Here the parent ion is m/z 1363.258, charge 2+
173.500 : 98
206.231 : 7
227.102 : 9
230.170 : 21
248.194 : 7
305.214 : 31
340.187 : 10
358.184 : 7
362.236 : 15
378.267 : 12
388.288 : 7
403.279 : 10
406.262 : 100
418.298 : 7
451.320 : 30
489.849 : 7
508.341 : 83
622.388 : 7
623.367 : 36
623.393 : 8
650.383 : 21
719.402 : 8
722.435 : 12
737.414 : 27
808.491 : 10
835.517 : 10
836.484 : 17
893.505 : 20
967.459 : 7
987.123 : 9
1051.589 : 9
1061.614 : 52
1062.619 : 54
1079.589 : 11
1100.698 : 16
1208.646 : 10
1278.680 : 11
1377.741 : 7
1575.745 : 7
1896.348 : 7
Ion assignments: 451.320 -> y1 +K[TMTpro]; 508.341 -> y2 +G; 623.367 -> y3 +D; 722.435 -> y4 +V; 835.517 -> y5 +L; 1061.614 -> y7 +PE; 406.262 -> b1 +[TMTpro]-T; 650.383 -> b3 +PF; 737.414 -> b4 +S; 836.484 -> b5 +V; 893.505 -> b6 +G; 1079.589 -> b7 +W; 1278.680 -> b9 +QA; 1377.741 -> b10 +V; 719.402 -> b4-H2O; 378.267 -> a1; 622.388 -> a3; 808.491 -> a5; 1051.589 -> a7; 227.102 -> int. PE; 340.187 -> int. PEL; 305.214 -> tag ion; 1062.619 -> y7 isotope
Sequence: [TMTpro]-TPFSVGWQAVSTVPELVDGK[TMTpro] - 0.99
Mods: a TMTpro tag on the N-terminus and a TMTpro tag on K20; Molecular formula: C113[13C]14H199N25[15N]4O36; Matched intensity: 70%; Taxon: Rattus norvegicus; Measured neutral mass: 2724.501 Da; Stretches of unproven order: P2-F3, Q8-A9, S11-V13, P14-E15

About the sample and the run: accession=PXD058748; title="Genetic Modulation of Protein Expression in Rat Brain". Derived from Rattus norvegicus. Conditions of this sample: material: whole brain. The proteins underwent trypsin digestion. Instrument and fragmentation method: Orbitrap Fusion, HCD.